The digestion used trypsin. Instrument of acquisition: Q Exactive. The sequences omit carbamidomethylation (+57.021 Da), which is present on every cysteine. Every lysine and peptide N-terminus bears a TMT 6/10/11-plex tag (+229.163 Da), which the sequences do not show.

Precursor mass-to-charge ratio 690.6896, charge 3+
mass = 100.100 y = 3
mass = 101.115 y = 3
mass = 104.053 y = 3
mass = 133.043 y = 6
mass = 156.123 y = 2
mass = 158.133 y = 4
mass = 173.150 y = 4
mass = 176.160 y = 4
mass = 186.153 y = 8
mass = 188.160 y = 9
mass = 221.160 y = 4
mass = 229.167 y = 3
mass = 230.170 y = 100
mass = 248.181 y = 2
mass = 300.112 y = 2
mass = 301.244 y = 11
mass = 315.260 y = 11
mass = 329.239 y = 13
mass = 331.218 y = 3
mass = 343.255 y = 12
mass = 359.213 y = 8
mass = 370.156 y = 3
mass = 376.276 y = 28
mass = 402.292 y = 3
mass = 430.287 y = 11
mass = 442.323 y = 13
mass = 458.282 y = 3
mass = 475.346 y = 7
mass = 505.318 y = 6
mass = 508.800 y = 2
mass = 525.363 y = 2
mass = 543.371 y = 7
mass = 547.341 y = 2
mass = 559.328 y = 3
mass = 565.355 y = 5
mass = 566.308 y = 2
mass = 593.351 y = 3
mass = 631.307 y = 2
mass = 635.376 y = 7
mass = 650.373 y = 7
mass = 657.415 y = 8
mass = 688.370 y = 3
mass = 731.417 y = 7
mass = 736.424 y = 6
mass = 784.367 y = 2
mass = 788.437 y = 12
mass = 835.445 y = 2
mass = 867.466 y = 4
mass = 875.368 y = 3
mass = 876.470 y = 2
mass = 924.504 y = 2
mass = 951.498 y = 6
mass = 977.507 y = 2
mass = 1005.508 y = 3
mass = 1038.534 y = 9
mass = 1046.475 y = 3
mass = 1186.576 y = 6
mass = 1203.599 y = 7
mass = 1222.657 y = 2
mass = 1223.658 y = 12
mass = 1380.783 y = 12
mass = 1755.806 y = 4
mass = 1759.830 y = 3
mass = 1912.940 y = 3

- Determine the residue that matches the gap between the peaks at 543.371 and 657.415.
  A difference of 114.044 is observed; it matches asparagine (N), residue mass 114.043.

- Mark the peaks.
  376.276 [y1 +K], 475.346 [y2 +V], 635.376 [y3 +C], 736.424 [y4 +T], 867.466 [y5 +M], 329.239 [b1 +V], 442.323 [b2 +L], 543.371 [b3 +T], 657.415 [b4 +N], 1203.599 [b8], 525.363 [b3-18], 1186.576 [b8-17], 301.244 [a1], 104.053 [immonium M], 133.043 [immonium C(cam)], 230.170 [cleaved tag]

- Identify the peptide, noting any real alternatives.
  VLTNCRDDMTCVK (confidence 99%)

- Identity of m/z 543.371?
  That peak, m/z 543.371, is b3: the first 3 residues (VLT), charge 1+.

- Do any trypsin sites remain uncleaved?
  Cleavage did not occur after R6; the total is 1.

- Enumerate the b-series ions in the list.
  b1, b2, b3, b4 and b8.

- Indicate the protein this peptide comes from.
  4-trimethylaminobutyraldehyde dehydrogenase (ALDH9A1, P49189), residues 377 to 389.